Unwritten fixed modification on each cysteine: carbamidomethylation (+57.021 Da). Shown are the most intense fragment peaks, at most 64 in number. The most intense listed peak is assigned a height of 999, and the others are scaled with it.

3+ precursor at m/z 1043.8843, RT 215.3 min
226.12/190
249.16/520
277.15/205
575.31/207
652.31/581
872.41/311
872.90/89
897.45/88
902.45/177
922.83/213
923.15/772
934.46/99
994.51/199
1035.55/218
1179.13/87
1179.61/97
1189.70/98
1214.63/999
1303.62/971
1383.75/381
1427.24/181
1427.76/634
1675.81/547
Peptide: YISPQIAQQLALKPFQPQGSPFDALSER
Chance of being right: 90%
Elemental formula: C143H221N37O42
Theoretical neutral mass: 3128.6295 Da
Mass error: +0.5 ppm
Matched intensity: 68%
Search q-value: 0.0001
Taxon: Pseudomonas putida
Observed mass: 3128.631 Da
Stretches of unproven order: Y1-I2, P4-I6, Q8-L10, A11-L12, P14-Q16, P17-S20, P21-D23, A24-R28
Labelled peaks: int. PQ (226.12) | a2+ (249.16) | b2+ (277.15) | y5+ (575.31) | y12++ (652.31) | y16++ (902.45) | y8+ (934.46) | y18++ (994.51) | y21++ (1179.13) | y22++ (1214.63) | y12+ (1303.62) | y25++ (1383.75) | y26++ (1427.24) | y15+ (1675.81)

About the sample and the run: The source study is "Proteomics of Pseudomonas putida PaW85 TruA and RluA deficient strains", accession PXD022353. The sample comes from Pseudomonas putida KT2440. The sample: strain: PaW85 (KT2440 isogenic); material: whole cells; genotype: rluA deletion; medium: M9 glucose + casamino acids; time: mid-log phase. Cleaved with trypsin. Instrument used: LTQ Orbitrap XL.